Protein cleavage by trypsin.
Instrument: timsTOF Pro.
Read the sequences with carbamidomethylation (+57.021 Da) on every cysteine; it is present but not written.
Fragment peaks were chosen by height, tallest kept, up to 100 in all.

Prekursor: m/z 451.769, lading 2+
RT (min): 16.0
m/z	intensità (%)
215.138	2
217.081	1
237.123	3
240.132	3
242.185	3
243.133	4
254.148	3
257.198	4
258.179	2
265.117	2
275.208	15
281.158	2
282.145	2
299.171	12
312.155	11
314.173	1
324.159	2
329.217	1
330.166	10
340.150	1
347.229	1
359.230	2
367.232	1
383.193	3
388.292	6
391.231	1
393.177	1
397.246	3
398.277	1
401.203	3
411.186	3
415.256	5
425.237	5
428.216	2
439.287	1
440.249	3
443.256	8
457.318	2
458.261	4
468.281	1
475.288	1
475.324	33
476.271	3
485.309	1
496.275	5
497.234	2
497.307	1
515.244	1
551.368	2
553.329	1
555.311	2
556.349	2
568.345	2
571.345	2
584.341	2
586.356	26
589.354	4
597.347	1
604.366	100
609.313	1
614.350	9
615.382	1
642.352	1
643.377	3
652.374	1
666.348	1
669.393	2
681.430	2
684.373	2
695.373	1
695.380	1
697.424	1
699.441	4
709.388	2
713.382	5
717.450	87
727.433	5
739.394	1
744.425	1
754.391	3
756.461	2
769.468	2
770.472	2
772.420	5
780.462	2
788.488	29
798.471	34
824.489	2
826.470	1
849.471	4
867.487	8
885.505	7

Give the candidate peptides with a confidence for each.
1. NAIESIKK 99%

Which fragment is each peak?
[(215.138, "internal IE-CO"), (217.081, "internal ES"), (242.185, "internal IK"), (243.133, "internal IE"), (257.198, "y2-H2O"), (258.179, "y2-NH3"), (275.208, "y2"), (281.158, "b3-H2O"), (282.145, "b3-NH3"), (299.171, "b3"), (312.155, "internal IES-H2O"), (314.173, "internal AIE"), (329.217, "internal SIK"), (330.166, "internal IES"), (359.230, "y6 2+"), (388.292, "y3"), (401.203, "internal AIES"), (411.186, "b4-NH3"), (428.216, "b4"), (443.256, "parent-NH3 2+"), (457.318, "y4-H2O"), (458.261, "internal ESIK"), (475.324, "y4"), (497.234, "b5-H2O"), (515.244, "b5"), (586.356, "y5-H2O"), (604.366, "y5"), (699.441, "y6-H2O"), (717.450, "y6"), (739.394, "b7-NH3"), (770.472, "y7-H2O"), (788.488, "y7")]